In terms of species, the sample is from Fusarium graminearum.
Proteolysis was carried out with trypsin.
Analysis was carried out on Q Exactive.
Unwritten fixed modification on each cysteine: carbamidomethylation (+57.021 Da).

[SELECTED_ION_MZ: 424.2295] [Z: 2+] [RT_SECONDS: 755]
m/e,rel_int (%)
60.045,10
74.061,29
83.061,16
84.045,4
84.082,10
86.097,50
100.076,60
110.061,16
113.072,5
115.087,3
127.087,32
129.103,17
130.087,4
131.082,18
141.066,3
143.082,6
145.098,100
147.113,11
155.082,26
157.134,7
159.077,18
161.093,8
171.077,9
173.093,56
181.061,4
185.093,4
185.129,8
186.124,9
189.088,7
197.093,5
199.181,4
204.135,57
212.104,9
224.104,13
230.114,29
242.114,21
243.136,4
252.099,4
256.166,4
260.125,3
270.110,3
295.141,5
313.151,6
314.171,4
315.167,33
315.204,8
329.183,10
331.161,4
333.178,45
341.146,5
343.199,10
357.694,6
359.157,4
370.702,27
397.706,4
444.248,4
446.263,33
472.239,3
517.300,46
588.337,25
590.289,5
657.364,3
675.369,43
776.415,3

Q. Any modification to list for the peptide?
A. No, none.

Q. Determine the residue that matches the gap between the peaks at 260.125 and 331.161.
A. That is a gap of 71.036, so it matches alanine (A) (residue mass 71.037).

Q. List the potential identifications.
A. ATSAAIEGK
Confidence: confident, 99%
Other contenders: n/a

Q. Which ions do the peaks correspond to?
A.
a2	145.10
y2	204.14
b2	173.09
Imm-L/I	86.10
y5	517.30
y3	333.18
y7	675.37
y4	446.26
y3-H2O	315.17
SAA internal	230.11
Imm-T	74.06
b2-H2O	155.08
y6	588.34
b3-H2O	242.11
SA-CO internal	131.08
SA internal	159.08
y1-H2O	129.10
y1	147.11
Imm-K-NH3	84.08
SAAI internal	343.20
y7-H2O++	329.18
Imm-S	60.05
TS-H2O internal	171.08
y2-H2O	186.12
SAA-H2O internal	212.10
TS-CO internal	161.09
AI internal	185.13
AI-CO internal	157.13
TS internal	189.09
b4-H2O	313.15
AA internal	143.08
Imm-E-H2O	84.05
AIE internal	314.17
y1-NH3	130.09
IE internal	243.14
AAI internal	256.17
b4	331.16
y7-H2O	657.36
AA-CO internal	115.09
y8	776.42
b3	260.13
SA-H2O internal	141.07